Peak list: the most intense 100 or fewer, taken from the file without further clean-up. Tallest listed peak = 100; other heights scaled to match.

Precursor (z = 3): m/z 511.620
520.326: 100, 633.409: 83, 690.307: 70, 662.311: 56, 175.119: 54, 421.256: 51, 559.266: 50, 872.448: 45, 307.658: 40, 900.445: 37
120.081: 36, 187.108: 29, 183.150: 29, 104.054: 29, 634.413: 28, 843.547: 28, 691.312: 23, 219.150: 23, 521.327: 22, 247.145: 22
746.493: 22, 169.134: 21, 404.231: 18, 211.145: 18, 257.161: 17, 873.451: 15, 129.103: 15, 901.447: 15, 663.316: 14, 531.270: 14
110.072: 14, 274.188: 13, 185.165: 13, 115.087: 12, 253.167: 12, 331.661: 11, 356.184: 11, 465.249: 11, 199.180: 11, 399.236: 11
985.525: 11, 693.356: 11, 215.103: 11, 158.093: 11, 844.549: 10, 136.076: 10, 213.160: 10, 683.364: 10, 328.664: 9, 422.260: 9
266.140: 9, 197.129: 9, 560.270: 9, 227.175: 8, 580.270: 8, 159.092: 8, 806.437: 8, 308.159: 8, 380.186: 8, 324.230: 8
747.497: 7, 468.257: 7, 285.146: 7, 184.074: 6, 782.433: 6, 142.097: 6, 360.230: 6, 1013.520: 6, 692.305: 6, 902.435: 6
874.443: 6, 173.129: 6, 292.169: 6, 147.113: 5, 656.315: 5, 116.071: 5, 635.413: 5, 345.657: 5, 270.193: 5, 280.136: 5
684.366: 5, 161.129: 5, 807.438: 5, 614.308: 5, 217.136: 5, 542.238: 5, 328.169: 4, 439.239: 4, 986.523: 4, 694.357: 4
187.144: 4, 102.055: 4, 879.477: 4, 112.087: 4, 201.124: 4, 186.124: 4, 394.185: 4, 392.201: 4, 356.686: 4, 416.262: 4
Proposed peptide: LREC(cam)MPLIVFVR
P(correct): 99%
Modified residues: carbamidomethylation on C4 | Chemical formula: C69H117N19O16S2 | Matched intensity: 72% | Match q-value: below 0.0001 | From protein: 40S ribosomal protein S4 (NCU02181, Q7SE03) | Order not fixed by the main ion series: L1-R2
Marked peaks: imm E 102.06, imm M 104.05, imm R-NH3 112.09, imm F 120.08, y1-NH3 158.09, y1 175.12, PL-CO internal 183.15, IV-CO internal 185.17, LI-CO internal 199.18, PL internal 211.15, IV internal 213.16, VF-CO internal 219.15, LI internal 227.18, VF internal 247.15, b2-NH3 253.17, y2-NH3 257.16, b2 270.19, y2 274.19, b4++ 280.14, PLI internal 324.23, b5++ 345.66, IVF internal 360.23, b6++ 394.19, b3 399.24, y3-NH3 404.23, y3 421.26, y3 M+1 422.26, y4 520.33, y4 M+1 521.33, a4 531.27, b4-NH3 542.24, b4 559.27, b4 M+1 560.27, y5 633.41, y5 M+1 634.41, y5 M+2 635.41, a5 662.31, a5 M+1 663.32, b5 690.31, b5 M+1 691.31, y6 746.49, y6 M+1 747.50, y7 843.55, y7 M+1 844.55, a7 872.45, a7 M+1 873.45, b7 900.45, b7 M+1 901.45, b8 1013.52

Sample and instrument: The sample comes from Neurospora crassa. Sample details: strain: FGSC 2489; genotype: wild type; medium: Vogel's salts, pre-grown on 2% sucrose; treatment: D-galacturonic acid + L-rhamnose; dose: 1 mM each; time: 2 minute. Cleavage enzyme: trypsin. Instrument for these spectra: Q Exactive.